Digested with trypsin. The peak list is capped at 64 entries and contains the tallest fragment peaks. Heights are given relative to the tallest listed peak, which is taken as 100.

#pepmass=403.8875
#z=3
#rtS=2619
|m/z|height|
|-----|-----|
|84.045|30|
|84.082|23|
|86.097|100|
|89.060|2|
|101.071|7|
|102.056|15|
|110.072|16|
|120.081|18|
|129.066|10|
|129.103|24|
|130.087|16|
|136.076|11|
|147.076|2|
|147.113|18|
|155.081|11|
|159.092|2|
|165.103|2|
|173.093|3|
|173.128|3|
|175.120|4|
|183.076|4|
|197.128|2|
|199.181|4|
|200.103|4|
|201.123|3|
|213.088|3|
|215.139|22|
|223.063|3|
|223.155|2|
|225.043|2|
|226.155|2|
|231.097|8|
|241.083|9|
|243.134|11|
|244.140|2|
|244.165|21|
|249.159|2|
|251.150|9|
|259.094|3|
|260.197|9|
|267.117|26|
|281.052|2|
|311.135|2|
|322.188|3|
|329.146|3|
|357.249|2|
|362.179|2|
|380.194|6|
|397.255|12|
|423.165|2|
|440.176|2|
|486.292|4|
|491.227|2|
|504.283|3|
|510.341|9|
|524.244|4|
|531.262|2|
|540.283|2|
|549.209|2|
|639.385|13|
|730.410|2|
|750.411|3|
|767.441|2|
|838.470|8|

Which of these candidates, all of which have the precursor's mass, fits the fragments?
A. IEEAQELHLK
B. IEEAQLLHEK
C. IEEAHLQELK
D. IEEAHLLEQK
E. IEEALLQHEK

The answer is IEEAQELHLK, option A. Ion types: b and y; matched: 8 for A, 5 for B, 5 for C, 4 for D and 4 for E.

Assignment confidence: 99%
Interpreted peaks: y(1) (147.113), y(2) (260.197), y(3) (397.255), y(4) (510.341), y(5) (639.385), y(6) (767.441), y(7) (838.470), b(2) (243.134), y(1)-H2O (129.103), y(1)-NH3 (130.087), y(6)-NH3 (750.411), a(2) (215.139), AQ internal (200.103), LH-CO internal (223.155), EE-CO internal (231.097), EE-H2O internal (241.083), LH internal (251.150), EE internal (259.094), EAQ-H2O internal (311.135), EAQ internal (329.146), ELH internal (380.194), imm(E-H2O) (84.045), imm(K-NH3) (84.082), imm(L/I) (86.097), imm(Q) (101.071), imm(E) (102.056), imm(H) (110.072)